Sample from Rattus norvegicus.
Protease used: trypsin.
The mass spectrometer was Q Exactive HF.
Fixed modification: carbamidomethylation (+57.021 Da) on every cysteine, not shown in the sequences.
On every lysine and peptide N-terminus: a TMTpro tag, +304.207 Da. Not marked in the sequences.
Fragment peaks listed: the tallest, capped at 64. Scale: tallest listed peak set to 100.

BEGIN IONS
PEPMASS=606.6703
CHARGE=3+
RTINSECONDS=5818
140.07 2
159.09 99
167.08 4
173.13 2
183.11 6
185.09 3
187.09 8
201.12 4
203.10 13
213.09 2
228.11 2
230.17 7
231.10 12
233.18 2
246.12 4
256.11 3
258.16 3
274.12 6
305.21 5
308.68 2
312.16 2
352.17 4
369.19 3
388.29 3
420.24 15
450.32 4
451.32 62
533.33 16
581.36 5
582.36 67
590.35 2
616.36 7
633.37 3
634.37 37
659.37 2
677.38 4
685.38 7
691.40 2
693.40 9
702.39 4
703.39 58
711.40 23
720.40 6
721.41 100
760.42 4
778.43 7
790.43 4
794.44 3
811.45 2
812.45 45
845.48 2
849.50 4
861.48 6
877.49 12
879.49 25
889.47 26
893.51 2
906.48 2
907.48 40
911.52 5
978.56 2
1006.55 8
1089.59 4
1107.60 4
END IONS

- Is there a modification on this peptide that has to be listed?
  No, none.

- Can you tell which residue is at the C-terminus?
  K (lysine).

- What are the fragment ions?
  451.32: y1 +K
582.36: y2 +M
711.40: y3 +E
812.45: y4 +T
911.52: y5 +V
420.24: b1 +D
533.33: b2 +L
634.37: b3 +T
721.41: b4 +S
907.48: b5 +W
1006.55: b6 +V
1107.60: b7 +T
794.44: y4-H2O
893.51: y5-H2O
616.36: b3-H2O
703.39: b4-H2O
889.47: b5-H2O
1089.59: b7-H2O
879.49: a5
978.56: a6
173.13: internal-VT-CO
183.11: internal-VT-H2O
201.12: internal-VT
203.10: internal-TE-CO
213.09: internal-TE-H2O
231.10: internal-TE
246.12: internal-SW-CO
256.11: internal-SW-H2O
274.12: internal-SW
159.09: imm W
305.21: intact tag

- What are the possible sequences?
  {"DLTSWVTEMK": "99%"}

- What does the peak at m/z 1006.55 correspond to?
  Assignment for m/z 1006.55: b6, i.e. the first 6 residues (DLTSWV), charge 1+.

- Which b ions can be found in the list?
  b1, b2, b3, b4, b5, b6 and b7.

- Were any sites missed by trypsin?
  No, none.